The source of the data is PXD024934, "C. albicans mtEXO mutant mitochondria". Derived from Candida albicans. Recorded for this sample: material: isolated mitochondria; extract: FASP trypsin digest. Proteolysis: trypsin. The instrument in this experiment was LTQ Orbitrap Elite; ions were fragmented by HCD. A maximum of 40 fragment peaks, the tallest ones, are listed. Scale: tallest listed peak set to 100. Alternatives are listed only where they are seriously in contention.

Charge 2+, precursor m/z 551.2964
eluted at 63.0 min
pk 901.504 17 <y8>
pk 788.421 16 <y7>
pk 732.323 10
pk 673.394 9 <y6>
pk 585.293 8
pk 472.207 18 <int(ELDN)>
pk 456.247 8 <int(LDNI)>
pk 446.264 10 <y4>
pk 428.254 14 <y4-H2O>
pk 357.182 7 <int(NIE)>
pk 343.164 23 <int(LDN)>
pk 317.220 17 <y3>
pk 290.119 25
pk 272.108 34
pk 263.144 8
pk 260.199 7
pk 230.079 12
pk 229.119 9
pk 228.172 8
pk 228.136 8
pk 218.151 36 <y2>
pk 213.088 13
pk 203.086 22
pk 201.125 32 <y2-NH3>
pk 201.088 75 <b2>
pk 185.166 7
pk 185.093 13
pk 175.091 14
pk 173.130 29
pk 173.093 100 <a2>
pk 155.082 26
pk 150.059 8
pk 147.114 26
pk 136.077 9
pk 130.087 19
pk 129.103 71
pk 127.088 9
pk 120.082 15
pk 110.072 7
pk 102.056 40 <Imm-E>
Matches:
* AELDNIEVKA (very strong, 99%)
Elemental formula: C47H80N12O18
Calculated monoisotopic mass: 1100.5714 Da
Cleavages seen: 6 of 9
From protein: Cytochrome b-c1 complex subunit 7, mitochondrial (QCR7, Q5ABS1)
Location: 118-127
Species: Candida albicans